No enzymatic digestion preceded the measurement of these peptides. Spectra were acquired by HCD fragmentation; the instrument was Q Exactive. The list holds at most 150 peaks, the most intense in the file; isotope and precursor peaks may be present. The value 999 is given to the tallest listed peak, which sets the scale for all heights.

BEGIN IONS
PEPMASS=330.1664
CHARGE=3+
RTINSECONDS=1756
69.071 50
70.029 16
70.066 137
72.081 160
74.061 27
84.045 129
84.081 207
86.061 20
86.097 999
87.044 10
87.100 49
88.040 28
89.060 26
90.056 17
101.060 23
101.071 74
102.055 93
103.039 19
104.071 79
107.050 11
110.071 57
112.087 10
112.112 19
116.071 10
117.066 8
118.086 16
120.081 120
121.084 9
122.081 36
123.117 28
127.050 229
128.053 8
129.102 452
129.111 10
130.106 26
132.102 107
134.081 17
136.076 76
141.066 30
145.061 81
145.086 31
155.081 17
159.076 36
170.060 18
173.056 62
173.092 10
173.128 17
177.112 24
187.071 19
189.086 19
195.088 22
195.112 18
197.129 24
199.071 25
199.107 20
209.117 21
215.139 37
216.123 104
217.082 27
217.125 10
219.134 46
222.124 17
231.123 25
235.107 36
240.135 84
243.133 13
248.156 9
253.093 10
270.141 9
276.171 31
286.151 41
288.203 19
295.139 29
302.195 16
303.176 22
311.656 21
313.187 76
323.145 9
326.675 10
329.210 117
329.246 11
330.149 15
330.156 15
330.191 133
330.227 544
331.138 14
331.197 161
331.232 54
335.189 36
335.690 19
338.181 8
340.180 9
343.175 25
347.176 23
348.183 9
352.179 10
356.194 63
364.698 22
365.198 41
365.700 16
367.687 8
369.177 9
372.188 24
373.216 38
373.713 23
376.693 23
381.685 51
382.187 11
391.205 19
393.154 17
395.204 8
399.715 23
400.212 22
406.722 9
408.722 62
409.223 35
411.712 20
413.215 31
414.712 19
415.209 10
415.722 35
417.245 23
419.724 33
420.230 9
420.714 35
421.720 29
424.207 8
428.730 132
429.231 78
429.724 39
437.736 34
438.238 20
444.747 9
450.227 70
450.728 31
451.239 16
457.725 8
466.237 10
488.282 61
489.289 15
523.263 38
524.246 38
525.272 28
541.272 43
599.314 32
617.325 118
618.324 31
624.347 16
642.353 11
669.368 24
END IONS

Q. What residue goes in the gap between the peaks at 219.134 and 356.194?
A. The step is 137.060; histidine (H) has residue mass 137.059 and matches it.

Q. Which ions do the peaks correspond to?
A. y1 +I 132.10; y2 +S 219.13; y3 +H 356.19; y4 +G 413.22; y5 +Q 541.27; y6 +K 669.37; y6^2+ 335.19; y7^2+ +F 408.72; y8^2+ +D 466.24; b2 +GD 173.06; y3-H2O 338.18; y4-H2O 395.20; y5-H2O 523.26; y5-NH3 524.25; y6-NH3^2+ 326.68; y7-H2O^2+ 399.72; y8-NH3^2+ 457.73; a2 145.06; QGH internal 323.15; KQGH internal 451.24; Imm-Q-NH3 84.05; Imm-K-NH3 84.08; Imm-L/I 86.10; Imm-D 88.04; Imm-Q 101.07; Imm-H 110.07; Imm-F 120.08; Imm-L/I iso1 87.10; Imm-F iso1 121.08; y6^2+ iso1 335.69; y7^2+ iso1 409.22

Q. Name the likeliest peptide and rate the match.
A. GDFKQGHSI, 99%

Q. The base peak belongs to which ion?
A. The peak at m/z 86.097 belongs to Imm-L/I, i.e. the immonium ion of leucine or isoleucine.